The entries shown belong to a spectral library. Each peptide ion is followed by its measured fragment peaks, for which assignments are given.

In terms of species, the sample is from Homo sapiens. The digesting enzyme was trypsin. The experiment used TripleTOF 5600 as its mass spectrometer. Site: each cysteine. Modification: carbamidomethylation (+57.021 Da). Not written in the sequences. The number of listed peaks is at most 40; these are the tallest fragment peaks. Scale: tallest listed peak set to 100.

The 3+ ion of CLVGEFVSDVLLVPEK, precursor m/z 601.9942
86.095  26% (L/I immonium)
120.077  34%
147.111  11% (y1)
157.131  9%
187.070  15%
199.106  10%
203.064  9%
227.102  19%
246.128  22% (a2)
274.116  11%
276.159  13% (y2)
343.212  11%
355.193  11%
373.191  25% (b3)
373.212  100% (y3)
415.215  14%
433.214  9% (internal VGEF)
472.284  36% (y4)
475.235  11%
501.284  16%
510.308  10%
514.260  11%
528.318  11%
559.265  12% (b5)
585.346  12%
585.366  34% (y5)
585.384  11%
669.376  20%
678.332  11% (a6)
698.429  12%
698.458  37% (y6)
706.329  37% (b6)
706.357  15%
740.430  15%
745.928  12%
805.403  17% (b7)
999.576  33% (y9)
1007.461  31% (b9)
1106.531  24% (b10)
1250.682  10%
ID confidence: 0.99